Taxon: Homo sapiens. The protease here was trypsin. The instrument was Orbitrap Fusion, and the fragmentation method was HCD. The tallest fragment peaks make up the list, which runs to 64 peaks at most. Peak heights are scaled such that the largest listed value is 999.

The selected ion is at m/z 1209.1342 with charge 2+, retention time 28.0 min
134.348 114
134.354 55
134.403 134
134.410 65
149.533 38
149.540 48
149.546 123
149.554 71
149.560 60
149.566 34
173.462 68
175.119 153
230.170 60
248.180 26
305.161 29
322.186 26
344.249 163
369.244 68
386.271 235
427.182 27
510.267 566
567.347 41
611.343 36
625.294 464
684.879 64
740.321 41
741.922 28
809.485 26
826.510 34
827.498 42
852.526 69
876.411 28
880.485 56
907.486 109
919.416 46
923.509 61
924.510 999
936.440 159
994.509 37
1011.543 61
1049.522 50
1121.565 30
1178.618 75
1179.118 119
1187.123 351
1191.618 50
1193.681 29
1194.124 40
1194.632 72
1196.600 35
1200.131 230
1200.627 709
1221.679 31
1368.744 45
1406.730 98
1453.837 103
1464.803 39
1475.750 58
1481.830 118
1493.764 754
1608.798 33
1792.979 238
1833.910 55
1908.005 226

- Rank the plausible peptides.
  (+229.16)-RPTPQDSPIFLPVDDTSFR (firm, 99%)

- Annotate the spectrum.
  175.119 (y1) | 230.170 (cleaved tag) | 305.161 (y2-NH3) | 322.186 (y2) | 386.271 (b1) | 427.182 (internal PVDD) | 510.267 (y4) | 567.347 (b3-NH3) | 611.343 (b9(2+)) | 625.294 (y5) | 684.879 (b10(2+)) | 740.321 (y6) | 809.485 (b5) | 907.486 (b6-NH3) | 919.416 (y8-NH3) | 924.510 (b6) | 936.440 (y8) | 994.509 (b7-NH3) | 1011.543 (b7) | 1049.522 (y9) | 1193.681 (a9) | 1196.600 (y10) | 1200.131 (p-H2O(2+)) | 1200.627 (p-NH3(2+)) | 1221.679 (b9) | 1368.744 (b10) | 1406.730 (y12) | 1453.837 (a11) | 1464.803 (b11-NH3) | 1475.750 (y13-H2O) | 1481.830 (b11) | 1493.764 (y13) | 1608.798 (y14) | 1792.979 (b14) | 1833.910 (y16) | 1908.005 (b15)

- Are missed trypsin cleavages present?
  It has none.

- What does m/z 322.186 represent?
  The peak at m/z 322.186 is y2: the last 2 residues (FR), charge 1+.

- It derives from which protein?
  Fatty acid synthase (FASN, P49327), residues 1405 to 1423.

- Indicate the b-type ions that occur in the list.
  b1, b5, b6, b7, b9, b10, b11, b14 and b15.